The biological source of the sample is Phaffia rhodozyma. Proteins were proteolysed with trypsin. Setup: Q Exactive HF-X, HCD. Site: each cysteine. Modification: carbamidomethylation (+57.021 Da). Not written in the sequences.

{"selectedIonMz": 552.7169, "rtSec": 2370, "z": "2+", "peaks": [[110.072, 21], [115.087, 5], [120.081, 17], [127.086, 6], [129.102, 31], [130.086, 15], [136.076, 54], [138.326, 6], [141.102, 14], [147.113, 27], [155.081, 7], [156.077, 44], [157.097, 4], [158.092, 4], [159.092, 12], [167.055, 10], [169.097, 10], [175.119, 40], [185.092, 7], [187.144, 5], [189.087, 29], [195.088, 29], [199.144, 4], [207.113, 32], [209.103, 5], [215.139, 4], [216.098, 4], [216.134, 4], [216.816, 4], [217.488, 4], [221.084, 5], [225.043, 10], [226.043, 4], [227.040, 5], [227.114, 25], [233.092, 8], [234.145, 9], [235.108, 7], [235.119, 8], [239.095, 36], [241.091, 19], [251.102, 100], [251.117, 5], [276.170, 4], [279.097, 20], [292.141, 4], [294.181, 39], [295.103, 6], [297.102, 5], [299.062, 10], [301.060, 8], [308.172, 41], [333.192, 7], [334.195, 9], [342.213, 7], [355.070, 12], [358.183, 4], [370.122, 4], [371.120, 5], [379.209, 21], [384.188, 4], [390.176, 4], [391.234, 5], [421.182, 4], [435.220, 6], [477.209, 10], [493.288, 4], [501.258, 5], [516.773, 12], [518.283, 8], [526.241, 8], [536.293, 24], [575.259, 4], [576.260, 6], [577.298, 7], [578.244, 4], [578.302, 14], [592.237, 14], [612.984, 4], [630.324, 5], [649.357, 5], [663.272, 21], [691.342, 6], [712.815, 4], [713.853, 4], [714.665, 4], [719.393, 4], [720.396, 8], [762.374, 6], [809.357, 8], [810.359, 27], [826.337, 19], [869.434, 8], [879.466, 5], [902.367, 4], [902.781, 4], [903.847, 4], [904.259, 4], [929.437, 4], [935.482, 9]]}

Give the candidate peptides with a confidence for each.
DYYADSYAH, probability 0.99

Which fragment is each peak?
110.072 H immonium, 136.076 Y immonium, 156.077 y1, 209.103 y2-H2O, 227.114 y2, 251.102 a2, 279.097 b2, 390.176 y3, 477.209 y4, 592.237 y5, 663.272 y6, 826.337 y7

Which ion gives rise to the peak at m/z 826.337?
The ion y7 gives the peak at m/z 826.337; it corresponds to the last 7 residues (YADSYAH), charge 1+.

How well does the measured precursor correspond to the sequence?
m/z calculated: 552.7171. Resulting error: -0.3 ppm.